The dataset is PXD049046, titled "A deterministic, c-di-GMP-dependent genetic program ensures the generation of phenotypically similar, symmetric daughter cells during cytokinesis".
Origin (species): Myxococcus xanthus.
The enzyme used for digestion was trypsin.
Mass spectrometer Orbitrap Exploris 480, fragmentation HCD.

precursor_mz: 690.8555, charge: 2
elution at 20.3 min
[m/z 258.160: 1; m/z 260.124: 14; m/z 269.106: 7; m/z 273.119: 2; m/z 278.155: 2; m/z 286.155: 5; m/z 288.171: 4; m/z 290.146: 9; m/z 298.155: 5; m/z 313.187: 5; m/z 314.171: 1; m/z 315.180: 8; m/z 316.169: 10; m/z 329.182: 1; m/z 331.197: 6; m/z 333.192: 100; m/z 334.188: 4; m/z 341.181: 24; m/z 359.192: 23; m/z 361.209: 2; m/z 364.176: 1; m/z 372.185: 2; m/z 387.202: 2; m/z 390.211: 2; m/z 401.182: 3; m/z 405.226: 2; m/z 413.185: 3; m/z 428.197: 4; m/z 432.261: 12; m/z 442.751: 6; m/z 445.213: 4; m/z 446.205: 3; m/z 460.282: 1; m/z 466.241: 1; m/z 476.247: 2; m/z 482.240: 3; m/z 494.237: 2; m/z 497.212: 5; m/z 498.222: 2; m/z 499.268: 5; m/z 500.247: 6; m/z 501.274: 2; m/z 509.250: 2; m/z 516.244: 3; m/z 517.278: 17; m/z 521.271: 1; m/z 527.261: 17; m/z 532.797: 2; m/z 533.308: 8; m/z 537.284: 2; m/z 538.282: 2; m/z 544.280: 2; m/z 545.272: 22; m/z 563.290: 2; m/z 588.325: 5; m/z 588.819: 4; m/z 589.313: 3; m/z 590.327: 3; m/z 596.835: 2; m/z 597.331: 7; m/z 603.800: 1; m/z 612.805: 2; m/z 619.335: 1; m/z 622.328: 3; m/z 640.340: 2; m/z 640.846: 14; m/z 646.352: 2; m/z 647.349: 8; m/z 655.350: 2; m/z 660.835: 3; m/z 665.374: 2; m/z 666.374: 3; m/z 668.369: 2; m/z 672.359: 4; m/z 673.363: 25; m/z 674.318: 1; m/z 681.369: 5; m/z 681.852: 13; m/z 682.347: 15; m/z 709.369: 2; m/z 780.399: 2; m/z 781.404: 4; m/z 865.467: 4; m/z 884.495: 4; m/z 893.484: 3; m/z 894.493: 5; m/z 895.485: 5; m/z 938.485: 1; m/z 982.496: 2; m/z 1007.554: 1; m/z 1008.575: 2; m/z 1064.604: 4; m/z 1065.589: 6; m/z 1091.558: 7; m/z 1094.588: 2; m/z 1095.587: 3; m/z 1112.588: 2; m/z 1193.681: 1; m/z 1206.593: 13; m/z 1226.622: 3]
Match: HMLDLVRPEDR
Conf.: 0.99
PTMs: none; Formula: C58H97N19O18S; Calculated mass: 1379.6980 Da; Bond coverage: 7 of 10; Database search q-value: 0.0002; Residues the ladder does not order: L3-D4, L5-V6, P8-E9
Peak annotations:
290.146 y2
516.244 y4
884.495 y7
442.751 y7++
1112.588 y9
622.328 y10++
269.106 b2
497.212 b4
709.369 b6
865.467 b7
1091.558 b9
1206.593 b10
603.800 b10++
273.119 y2-NH3
401.182 y3-H2O
498.222 y4-H2O
982.496 y8-NH3
1094.588 y9-H2O
1095.587 y9-NH3
1226.622 y10-NH3
364.176 b3-H2O
537.284 b9-H2O++
681.852 parent-H2O++
682.347 parent-NH3++
Looks chimeric with: VSQGLLDKFGSAR/2 at m/z 689.38, with b4 372.185, y4 390.211, y6 665.374, y7 780.399, y8 893.484